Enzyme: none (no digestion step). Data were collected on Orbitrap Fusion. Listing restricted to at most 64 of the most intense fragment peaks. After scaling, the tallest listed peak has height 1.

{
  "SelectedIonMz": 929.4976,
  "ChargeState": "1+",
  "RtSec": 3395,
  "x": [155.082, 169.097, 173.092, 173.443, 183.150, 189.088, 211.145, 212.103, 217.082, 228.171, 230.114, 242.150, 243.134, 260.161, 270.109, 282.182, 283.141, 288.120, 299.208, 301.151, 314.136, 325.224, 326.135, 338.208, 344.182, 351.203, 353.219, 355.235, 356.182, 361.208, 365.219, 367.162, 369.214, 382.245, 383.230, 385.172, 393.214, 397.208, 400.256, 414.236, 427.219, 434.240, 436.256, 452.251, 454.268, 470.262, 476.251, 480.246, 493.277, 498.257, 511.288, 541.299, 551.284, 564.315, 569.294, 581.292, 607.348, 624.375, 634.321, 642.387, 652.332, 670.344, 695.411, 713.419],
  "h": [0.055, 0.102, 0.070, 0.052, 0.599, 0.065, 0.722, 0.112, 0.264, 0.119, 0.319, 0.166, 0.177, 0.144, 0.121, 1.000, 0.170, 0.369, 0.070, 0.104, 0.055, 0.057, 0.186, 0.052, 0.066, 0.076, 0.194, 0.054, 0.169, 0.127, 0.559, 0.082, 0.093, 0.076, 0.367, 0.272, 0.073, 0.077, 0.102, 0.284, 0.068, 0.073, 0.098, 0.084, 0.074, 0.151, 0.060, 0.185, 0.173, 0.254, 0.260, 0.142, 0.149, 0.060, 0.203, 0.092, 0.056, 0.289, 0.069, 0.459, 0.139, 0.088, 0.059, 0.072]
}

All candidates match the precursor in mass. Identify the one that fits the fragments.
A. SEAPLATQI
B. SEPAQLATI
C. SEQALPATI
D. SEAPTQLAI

A. Matched b and y fragment ions: 10 for A, 4 for B, 2 for C and 5 for D.

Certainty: secure
Peak assignments: 189.088 a2, 217.082 b2, 242.150 y2-H2O, 260.161 y2, 282.182 int APL, 283.141 int ATQ-H2O, 288.120 b3, 301.151 int ATQ, 353.219 int APLA, 361.208 y3, 367.162 b4-H2O, 383.230 int PLAT, 385.172 b4, 414.236 y4-H2O, 470.262 a5, 480.246 b5-H2O, 498.257 b5, 511.288 int PLATQ, 541.299 a6, 551.284 b6-H2O, 569.294 b6, 624.375 y6-H2O, 642.387 y6, 652.332 b7-H2O, 670.344 b7, 695.411 y7-H2O, 713.419 y7